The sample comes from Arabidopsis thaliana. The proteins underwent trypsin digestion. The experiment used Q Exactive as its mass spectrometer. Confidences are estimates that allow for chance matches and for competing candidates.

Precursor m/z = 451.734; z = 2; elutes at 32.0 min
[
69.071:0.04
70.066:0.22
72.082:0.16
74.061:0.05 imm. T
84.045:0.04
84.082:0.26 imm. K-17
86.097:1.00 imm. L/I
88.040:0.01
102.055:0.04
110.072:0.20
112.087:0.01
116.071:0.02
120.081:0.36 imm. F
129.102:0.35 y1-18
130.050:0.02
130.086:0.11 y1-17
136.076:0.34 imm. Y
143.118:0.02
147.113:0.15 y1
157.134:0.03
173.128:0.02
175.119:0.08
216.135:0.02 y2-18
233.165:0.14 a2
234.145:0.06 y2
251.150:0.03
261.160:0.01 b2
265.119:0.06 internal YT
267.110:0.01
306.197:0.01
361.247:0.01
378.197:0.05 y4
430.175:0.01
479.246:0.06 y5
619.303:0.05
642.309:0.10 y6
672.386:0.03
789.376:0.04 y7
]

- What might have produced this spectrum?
  IFYTGSSK (prob. 0.99)

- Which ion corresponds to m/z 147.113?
  m/z 147.113 is identified as y1, representing the last residue (K), charge 1+.

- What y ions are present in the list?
  y1, y2, y4, y5, y6 and y7.

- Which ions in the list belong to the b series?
  b2.

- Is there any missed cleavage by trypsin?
  No site was missed.